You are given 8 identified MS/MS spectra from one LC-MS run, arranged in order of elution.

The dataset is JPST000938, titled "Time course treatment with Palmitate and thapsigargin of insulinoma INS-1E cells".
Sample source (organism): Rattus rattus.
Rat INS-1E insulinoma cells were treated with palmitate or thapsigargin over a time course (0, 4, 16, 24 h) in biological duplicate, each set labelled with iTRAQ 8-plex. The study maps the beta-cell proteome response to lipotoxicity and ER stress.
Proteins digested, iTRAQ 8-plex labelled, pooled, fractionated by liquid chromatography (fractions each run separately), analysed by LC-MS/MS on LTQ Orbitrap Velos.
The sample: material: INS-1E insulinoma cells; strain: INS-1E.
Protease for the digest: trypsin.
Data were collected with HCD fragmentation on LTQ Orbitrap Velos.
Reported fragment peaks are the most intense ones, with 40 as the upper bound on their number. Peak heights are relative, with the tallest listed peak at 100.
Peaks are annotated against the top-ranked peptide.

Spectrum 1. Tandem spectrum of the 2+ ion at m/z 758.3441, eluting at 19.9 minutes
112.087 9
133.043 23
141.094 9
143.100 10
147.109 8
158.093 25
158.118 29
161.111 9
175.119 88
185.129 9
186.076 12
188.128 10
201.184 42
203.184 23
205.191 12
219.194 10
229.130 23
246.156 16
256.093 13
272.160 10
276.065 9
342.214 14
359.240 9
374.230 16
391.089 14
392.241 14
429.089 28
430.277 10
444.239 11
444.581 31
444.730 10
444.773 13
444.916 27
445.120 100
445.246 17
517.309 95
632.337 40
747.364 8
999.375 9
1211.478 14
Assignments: 175.119 [y1 +R], 246.156 [y2 +A], 359.240 [y3 +L], 430.277 [y4 +A], 517.309 [y5 +S], 632.337 [y6 +D], 747.364 [y7 +D], 392.241 [b1 +(+304.21)-S], 999.375 [b6], 158.093 [y1-NH3], 229.130 [y2-NH3], 342.214 [y3-NH3], 272.160 [internal SAL], 391.089 [internal C(+57.02)DD], 112.087 [imm R-NH3], 133.043 [imm C(cam)]
Top candidate: (+304.21)-SGC(+57.02)C(+57.02)DDSALAR
Est. probability: 99%
Not ruled out: none
Modifications: an iTRAQ 8-plex tag on the N-terminus, carbamidomethylation on C3 and carbamidomethylation on C4
Calculated monoisotopic mass: 1514.6760 Da
Backbone bonds with an ion: 8 of 10
Observed mass: 1514.674 Da

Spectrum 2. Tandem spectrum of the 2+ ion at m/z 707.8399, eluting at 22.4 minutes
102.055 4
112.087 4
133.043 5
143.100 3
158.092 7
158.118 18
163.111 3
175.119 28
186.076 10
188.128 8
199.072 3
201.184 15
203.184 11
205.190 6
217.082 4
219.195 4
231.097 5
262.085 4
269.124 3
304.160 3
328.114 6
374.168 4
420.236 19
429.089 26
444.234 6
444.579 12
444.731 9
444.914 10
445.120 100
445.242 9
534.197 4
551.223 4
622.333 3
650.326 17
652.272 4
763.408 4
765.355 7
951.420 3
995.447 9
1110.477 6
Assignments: 175.119 [y1 +R], 304.160 [y2 +E], 551.223 [y4 +C(+57.02)S], 652.272 [y5 +T], 765.355 [y6 +I], 995.447 [y8 +TE], 420.236 [b1 +(+304.21)-D], 650.326 [b3 +TE], 763.408 [b4 +I], 158.092 [y1-NH3], 374.168 [y3-NH3], 534.197 [y4-NH3], 622.333 [a3], 102.055 [imm E], 112.087 [imm R-NH3], 133.043 [imm C(cam)]
Top candidate: (+304.21)-DTEITC(+57.02)SER
Est. probability: 99%
Not ruled out: none
Modifications: an iTRAQ 8-plex tag on the N-terminus and carbamidomethylation on C6
Calculated monoisotopic mass: 1413.6713 Da
Backbone bonds with an ion: 6 of 8
Observed mass: 1413.665 Da

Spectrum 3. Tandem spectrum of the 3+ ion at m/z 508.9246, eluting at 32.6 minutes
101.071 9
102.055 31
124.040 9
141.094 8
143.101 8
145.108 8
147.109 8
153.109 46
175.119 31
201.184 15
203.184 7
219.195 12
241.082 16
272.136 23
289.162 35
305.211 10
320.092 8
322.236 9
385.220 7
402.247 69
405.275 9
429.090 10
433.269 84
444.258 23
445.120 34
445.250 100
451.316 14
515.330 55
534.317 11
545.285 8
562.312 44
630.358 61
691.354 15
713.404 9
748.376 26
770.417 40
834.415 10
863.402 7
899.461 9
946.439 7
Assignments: 175.119 [y1 +R], 289.162 [y2 +N], 402.247 [y3 +I], 515.330 [y4 +L], 630.358 [y5 +D], 834.415 [y7 +GM(+15.99)], 433.269 [b1 +(+304.21)-Q], 562.312 [b2 +E], 691.354 [b3 +E], 748.376 [b4 +G], 272.136 [y2-NH3], 385.220 [y3-NH3], 713.404 [y6-CH4SO], 770.417 [y7-CH4SO], 899.461 [y8-CH4SO], 946.439 [y8-NH3], 545.285 [b2-NH3], 405.275 [a1], 534.317 [a2], 320.092 [internal GM(+15.99)D], 101.071 [imm Q], 102.055 [imm E], 305.211 [cleaved tag]
Top candidate: (+304.21)-QEEGM(+15.99)DLINR
Est. probability: 99%
Not ruled out: none
Modifications: an iTRAQ 8-plex tag on the N-terminus and oxidation on M5
Calculated monoisotopic mass: 1523.7557 Da
Backbone bonds with an ion: 9 of 9
Observed mass: 1523.752 Da

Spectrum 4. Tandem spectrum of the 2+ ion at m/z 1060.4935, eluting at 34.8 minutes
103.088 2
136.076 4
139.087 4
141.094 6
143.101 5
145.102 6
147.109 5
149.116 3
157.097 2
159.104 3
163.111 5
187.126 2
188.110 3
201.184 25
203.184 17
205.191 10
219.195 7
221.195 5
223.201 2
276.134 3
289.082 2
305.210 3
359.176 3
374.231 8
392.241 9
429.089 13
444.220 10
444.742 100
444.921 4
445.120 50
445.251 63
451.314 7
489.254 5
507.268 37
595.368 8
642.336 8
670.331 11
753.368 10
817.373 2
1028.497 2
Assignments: 451.314 [y1 +K(+304.21)], 595.368 [y3 +GS], 1028.497 [y7], 392.241 [b1 +(+304.21)-S], 507.268 [b2 +D], 670.331 [b3 +Y], 817.373 [b4 +M(+15.99)], 489.254 [b2-H2O], 753.368 [b4-CH4SO], 642.336 [a3], 136.076 [imm Y], 305.210 [cleaved tag]
Top candidate: (+304.21)-SDYM(+15.99)FQC(+57.02)SADGSK(+304.21)
Est. probability: 99%
Not ruled out: none
Modifications: an iTRAQ 8-plex tag on the N-terminus, oxidation on M4, carbamidomethylation on C7 and an iTRAQ 8-plex tag on K13
Calculated monoisotopic mass: 2118.9812 Da
Backbone bonds with an ion: 7 of 12
Observed mass: 2118.972 Da

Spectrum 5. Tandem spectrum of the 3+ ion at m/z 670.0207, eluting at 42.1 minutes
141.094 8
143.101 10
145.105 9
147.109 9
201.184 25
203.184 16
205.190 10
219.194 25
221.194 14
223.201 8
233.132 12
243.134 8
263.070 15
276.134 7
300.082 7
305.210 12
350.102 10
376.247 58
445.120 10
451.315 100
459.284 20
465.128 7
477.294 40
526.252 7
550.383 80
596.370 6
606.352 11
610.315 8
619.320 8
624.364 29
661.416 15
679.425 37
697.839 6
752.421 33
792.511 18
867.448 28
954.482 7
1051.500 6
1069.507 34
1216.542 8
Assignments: 451.315 [y1 +K(+304.21)], 550.383 [y2 +V], 679.425 [y3 +E], 792.511 [y4 +L], 376.247 [b1 +(+304.21)-A], 477.294 [b2 +T], 624.364 [b3 +F], 752.421 [b4 +Q], 867.448 [b5 +D], 954.482 [b6 +S], 1069.507 [b7 +D], 1216.542 [b8 +M(+15.99)], 661.416 [y3-H2O], 459.284 [b2-H2O], 606.352 [b3-H2O], 1051.500 [b7-H2O], 596.370 [a3], 243.134 [internal LE], 263.070 [internal DM(+15.99)], 276.134 [internal FQ], 350.102 [internal SDM(+15.99)], 465.128 [internal DSDM(+15.99)], 305.210 [cleaved tag]
Top candidate: (+304.21)-ATFQDSDM(+15.99)LEVK(+304.21)
Est. probability: 99%
Not ruled out: none
Modifications: an iTRAQ 8-plex tag on the N-terminus, oxidation on M8 and an iTRAQ 8-plex tag on K12
Calculated monoisotopic mass: 2007.0444 Da
Backbone bonds with an ion: 11 of 11
Observed mass: 2007.040 Da

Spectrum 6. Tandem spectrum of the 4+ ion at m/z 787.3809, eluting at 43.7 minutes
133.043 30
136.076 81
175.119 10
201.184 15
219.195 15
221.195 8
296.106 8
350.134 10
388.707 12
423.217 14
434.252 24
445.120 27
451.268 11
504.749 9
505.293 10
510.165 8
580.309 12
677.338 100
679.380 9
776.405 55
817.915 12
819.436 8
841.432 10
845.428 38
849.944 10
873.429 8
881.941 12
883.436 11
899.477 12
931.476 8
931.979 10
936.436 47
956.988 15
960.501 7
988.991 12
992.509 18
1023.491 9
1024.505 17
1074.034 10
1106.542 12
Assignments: 175.119 [y1 +R], 451.268 [y3 +YL], 580.309 [y4 +E], 679.380 [y5 +V], 883.436 [y7 +GM(+15.99)], 817.915 [y11 2+], 881.941 [y12 2+ +Q], 931.476 [y13 2+ +V], 988.991 [y14 2+ +D], 1024.505 [y15 2+ +A], 434.252 [b1 +(+304.21)-E], 505.293 [b2 +A], 677.338 [b4 +GD], 776.405 [b5 +V], 936.436 [b6 +C(+57.02)], 819.436 [y7-CH4SO], 1023.491 [y9-CH4SO], 849.944 [y12-CH4SO 2+], 873.429 [y12-NH3 2+], 899.477 [y13-CH4SO 2+], 956.988 [y14-CH4SO 2+], 992.509 [y15-CH4SO 2+], 350.134 [internal YAD], 510.165 [internal C(+57.02)YAD], 133.043 [imm C(cam)], 136.076 [imm Y], 931.979 [y13 2+ isotope]
Top candidate: (+304.21)-EAGDVC(+57.02)YADVQK(+304.21)DGM(+15.99)GM(+15.99)VEYLR
Est. probability: 99%
Not ruled out: none
Modifications: an iTRAQ 8-plex tag on the N-terminus, carbamidomethylation on C6, an iTRAQ 8-plex tag on K12, oxidation on M15 and oxidation on M17
Calculated monoisotopic mass: 3145.4980 Da
Backbone bonds with an ion: 15 of 21
Observed mass: 3145.494 Da

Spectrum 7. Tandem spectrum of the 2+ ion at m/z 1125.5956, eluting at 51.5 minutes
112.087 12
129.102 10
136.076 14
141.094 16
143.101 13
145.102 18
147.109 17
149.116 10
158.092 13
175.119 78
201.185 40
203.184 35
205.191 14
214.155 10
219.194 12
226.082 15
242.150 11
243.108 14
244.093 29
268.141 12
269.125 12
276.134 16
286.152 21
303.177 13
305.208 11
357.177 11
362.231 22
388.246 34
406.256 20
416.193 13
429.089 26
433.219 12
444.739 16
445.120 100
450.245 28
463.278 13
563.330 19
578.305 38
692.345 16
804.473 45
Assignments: 175.119 [y1 +R], 303.177 [y2 +Q], 450.245 [y3 +F], 563.330 [y4 +I], 804.473 [y6 +QI], 406.256 [b1 +(+304.21)-T], 463.278 [b2 +G], 578.305 [b3 +D], 692.345 [b4 +N], 158.092 [y1-NH3], 286.152 [y2-NH3], 433.219 [y3-NH3], 357.177 [internal DQI], 112.087 [imm R-NH3], 305.208 [cleaved tag]
Top candidate: (+304.21)-TGDNQNQLGVDQIIFQR
Est. probability: 99%
Not ruled out: none
Modifications: an iTRAQ 8-plex tag on the N-terminus
Calculated monoisotopic mass: 2249.1707 Da
Backbone bonds with an ion: 9 of 16
Observed mass: 2249.177 Da

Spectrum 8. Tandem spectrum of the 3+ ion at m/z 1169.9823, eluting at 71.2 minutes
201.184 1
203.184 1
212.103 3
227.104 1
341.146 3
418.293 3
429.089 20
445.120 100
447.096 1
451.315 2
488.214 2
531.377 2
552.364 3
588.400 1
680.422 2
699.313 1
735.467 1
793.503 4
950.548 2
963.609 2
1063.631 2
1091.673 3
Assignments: 451.315 [y1 +K(+304.21)], 552.364 [y2 +T], 680.422 [y3 +Q], 793.503 [y4 +I], 963.609 [y6 +GI], 1091.673 [y8 +GA], 418.293 [b1 +(+304.21)-L], 531.377 [b2 +L], 588.400 [b3 +G], 735.467 [b4 +F], 950.548 [b7 +GSA], 1063.631 [b8 +L]
Top candidate: (+304.21)-LLGFGSALLDNVDPNPENFVGAGIIQTK(+304.21)
Est. probability: 90%
Not ruled out: none
Modifications: an iTRAQ 8-plex tag on the N-terminus and an iTRAQ 8-plex tag on K28
Calculated monoisotopic mass: 3506.9234 Da
Backbone bonds with an ion: 12 of 27
Observed mass: 3506.925 Da